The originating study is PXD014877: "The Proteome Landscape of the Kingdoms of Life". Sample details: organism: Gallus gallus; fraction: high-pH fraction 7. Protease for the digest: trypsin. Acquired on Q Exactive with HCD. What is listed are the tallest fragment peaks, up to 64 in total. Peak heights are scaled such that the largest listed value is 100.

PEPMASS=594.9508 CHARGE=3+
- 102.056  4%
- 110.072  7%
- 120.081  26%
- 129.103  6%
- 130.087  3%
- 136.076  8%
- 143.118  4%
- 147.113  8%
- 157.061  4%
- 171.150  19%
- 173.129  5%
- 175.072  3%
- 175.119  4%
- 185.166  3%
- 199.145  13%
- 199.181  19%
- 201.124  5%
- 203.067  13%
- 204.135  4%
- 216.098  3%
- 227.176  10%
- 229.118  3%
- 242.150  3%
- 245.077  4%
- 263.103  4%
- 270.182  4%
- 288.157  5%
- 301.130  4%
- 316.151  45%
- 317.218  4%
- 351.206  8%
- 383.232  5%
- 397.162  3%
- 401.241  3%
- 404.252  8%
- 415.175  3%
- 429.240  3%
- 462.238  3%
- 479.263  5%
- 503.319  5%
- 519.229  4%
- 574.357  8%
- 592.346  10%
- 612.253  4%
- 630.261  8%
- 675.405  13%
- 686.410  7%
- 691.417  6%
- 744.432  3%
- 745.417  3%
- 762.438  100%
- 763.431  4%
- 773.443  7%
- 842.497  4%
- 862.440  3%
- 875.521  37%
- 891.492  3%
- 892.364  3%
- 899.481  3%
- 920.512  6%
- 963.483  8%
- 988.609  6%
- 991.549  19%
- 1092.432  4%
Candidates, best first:
- HYNSQFDEAVLQFGK (confidence 99%)
Mods: none; Theoretical neutral mass: 1781.8373 Da; Precursor error: -3.8 ppm; Explained intensity: 41%; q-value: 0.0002; Observed mass: 1781.831 Da; Peptide ends: one end was not made by the enzyme
What each peak is:
147.11,y1+
204.14,y2+
351.21,y3+
479.26,y4+
592.35,y5+
691.42,y6+
762.44,y7+
891.49,y8+
301.13,b2+
415.18,b3+
630.26,b5+
892.36,b7+
1092.43,b9+
129.10,y1-H2O+
130.09,y1-NH3+
462.24,y4-NH3+
745.42,y7-NH3+
397.16,b3-H2O+
612.25,b5-H2O+
102.06,imm. E
110.07,imm. H
120.08,imm. F
136.08,imm. Y